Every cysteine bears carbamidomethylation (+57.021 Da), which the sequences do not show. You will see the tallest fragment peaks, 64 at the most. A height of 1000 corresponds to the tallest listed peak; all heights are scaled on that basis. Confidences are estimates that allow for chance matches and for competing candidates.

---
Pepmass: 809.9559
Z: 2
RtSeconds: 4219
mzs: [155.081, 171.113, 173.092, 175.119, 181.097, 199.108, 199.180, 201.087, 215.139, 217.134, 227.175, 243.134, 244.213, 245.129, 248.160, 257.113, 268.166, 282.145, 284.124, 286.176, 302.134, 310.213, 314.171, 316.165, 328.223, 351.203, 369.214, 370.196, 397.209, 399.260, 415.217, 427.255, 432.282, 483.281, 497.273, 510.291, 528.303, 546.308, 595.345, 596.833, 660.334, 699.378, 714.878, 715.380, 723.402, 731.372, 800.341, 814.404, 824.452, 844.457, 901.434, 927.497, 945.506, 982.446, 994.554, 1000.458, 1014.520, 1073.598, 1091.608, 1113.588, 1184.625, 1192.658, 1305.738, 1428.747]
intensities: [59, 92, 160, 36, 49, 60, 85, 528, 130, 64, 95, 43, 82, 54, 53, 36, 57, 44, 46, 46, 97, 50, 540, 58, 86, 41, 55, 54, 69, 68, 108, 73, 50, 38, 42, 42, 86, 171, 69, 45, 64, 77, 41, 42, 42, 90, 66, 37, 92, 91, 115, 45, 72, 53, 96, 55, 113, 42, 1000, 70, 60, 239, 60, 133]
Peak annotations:
y2 +TK: 248.160
y4 +AL: 432.282
y5 +Y: 595.345
y6 +Q: 723.402
y7 +T: 824.452
y9 +GL: 994.554
y10 +P: 1091.608
y10++: 546.308
y11 +T: 1192.658
y11++: 596.833
y12 +L: 1305.738
b2 +AE: 201.087
b3 +L: 314.171
b4 +L: 427.255
b5 +T: 528.303
y10-H2O: 1073.598
b5-H2O: 510.291
a2: 173.092
a3: 286.176
a4: 399.260
PG internal: 155.081
GL internal: 171.113
TP-H2O internal: 181.097
TP internal: 199.108
LL-CO internal: 199.180
LT internal: 215.139
LL internal: 227.175
EL internal: 243.134
PGL internal: 268.166
LLT-H2O internal: 310.213
LLT internal: 328.223
LTPG internal: 369.214
PGLTQ internal: 497.273
PGLTQY internal: 660.334
Proposed sequence: AELLTPGLTQYALTK (confidence 0.99)
Molecular formula: C74H123N17O23 | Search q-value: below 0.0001 | Neutral mass: 1617.897 Da | Order taken from the database: A1-E2, G7-L8, A12-L13, T14-K15

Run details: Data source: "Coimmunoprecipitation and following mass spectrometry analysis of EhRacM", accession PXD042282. The sample originates from Entamoeba histolytica HM-1:IMSS. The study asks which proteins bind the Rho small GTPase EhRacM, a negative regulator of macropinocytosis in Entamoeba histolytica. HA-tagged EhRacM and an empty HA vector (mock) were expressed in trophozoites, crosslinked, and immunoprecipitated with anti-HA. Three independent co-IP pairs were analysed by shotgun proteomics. Sample details: strain: HM-1:IMSS; material: trophozoites; genotype: HA-EhRacM overexpression; treatment: DSP crosslinking; medium: BIS medium; extract: anti-HA co-immunoprecipitation eluate. Peptides were produced with trypsin as the protease. MS used: Orbitrap Fusion Lumos.